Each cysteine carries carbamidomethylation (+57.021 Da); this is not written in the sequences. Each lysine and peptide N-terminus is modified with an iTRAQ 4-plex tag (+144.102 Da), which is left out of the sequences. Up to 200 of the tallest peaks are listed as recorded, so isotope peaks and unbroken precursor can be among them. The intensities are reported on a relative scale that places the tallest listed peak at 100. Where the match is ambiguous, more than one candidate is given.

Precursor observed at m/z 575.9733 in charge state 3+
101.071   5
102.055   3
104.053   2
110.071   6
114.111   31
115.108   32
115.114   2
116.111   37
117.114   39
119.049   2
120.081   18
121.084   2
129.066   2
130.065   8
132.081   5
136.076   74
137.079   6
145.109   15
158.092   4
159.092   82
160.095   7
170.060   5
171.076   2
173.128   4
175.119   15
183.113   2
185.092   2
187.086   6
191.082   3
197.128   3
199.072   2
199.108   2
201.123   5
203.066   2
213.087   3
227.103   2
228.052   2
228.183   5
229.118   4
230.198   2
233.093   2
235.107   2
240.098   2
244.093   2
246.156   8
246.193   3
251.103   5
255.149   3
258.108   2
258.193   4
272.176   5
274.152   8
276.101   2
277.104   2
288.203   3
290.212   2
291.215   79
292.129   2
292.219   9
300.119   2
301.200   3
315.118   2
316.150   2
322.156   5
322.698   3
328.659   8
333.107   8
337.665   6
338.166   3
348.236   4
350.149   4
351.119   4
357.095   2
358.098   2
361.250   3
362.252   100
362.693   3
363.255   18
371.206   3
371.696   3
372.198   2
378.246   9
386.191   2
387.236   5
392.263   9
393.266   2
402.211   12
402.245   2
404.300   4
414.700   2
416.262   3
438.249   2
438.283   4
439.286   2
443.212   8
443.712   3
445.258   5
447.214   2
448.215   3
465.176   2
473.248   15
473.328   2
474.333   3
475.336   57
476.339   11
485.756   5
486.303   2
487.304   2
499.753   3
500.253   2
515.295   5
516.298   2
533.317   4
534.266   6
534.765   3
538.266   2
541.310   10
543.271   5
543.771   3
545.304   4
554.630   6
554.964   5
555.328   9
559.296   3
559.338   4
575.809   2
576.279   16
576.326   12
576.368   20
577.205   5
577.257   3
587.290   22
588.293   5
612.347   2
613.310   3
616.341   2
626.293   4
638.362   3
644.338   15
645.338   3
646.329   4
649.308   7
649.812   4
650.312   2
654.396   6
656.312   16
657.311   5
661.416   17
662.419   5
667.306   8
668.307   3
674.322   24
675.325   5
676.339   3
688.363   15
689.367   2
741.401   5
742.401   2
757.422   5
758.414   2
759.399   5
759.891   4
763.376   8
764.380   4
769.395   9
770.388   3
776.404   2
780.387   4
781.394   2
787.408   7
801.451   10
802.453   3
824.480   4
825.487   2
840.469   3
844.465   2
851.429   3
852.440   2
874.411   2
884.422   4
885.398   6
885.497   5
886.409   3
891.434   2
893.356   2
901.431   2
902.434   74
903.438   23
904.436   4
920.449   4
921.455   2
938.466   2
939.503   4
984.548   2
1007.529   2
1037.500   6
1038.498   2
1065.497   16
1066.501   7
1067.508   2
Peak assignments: y2+ at 362.252, Imm-W at 159.092, y1+ at 291.215, Imm-Y at 136.076, b7+ at 902.434, y3+ at 475.336, reporter ion at 117.114, reporter ion at 116.111, reporter ion at 115.108, reporter ion at 114.111, b5+ at 674.322, b7+ isotope at 903.438, b4+ at 587.290, y2+ isotope at 363.255, y4+ at 661.416, b5-H2O+ at 656.312, b8+ at 1065.497, b3+ at 473.248, tag ion at 145.109, b2+ at 402.211, y3+ isotope at 476.339, y1+ isotope at 292.219, b6-H2O+ at 769.395, b1+ at 274.152, a1+ at 246.156, Imm-W isotope at 160.095, b6+ at 787.408, b8+ isotope at 1066.501, a8+ at 1037.500, Imm-Y isotope at 137.079, internal YW-CO at 322.156, b4+ isotope at 588.293, internal SL at 201.123, b5+ isotope at 675.325, b5-H2O+ isotope at 657.311, Imm-Q at 101.071, y4+ isotope at 662.419, internal SL-CO at 173.128, a5+ at 646.329, y6+ at 939.503, y5+ at 824.480, b7-H2O+ at 884.422, internal YW at 350.149, b7+ 2nd isotope at 904.436, internal LD at 229.118, y4-NH3++ at 322.698, b6-NH3+ at 770.388, Imm-E at 102.055, a4+ at 559.296, internal WLA at 371.206, internal DYW at 465.176, y5+ isotope at 825.487, reporter ion at 115.114, a8+ isotope at 1038.498, internal SLD at 316.150, internal SL-H2O at 183.113, b8+ 2nd isotope at 1067.508
Peptide candidates:
1. EQANSLDYWLAK [near certain, 99%]
Modifications: only the fixed ones
Chemical formula: C73[13C]6H120N18[15N]2O23
Theoretical neutral mass: 1724.8977 Da
Error: +0.2 ppm
Explained intensity: 62%
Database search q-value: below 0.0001
Measured neutral mass: 1724.898 Da

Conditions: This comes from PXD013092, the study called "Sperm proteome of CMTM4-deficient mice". Sample species: Mus musculus. The digestion used trypsin. For these measurements the instrument was Q Exactive.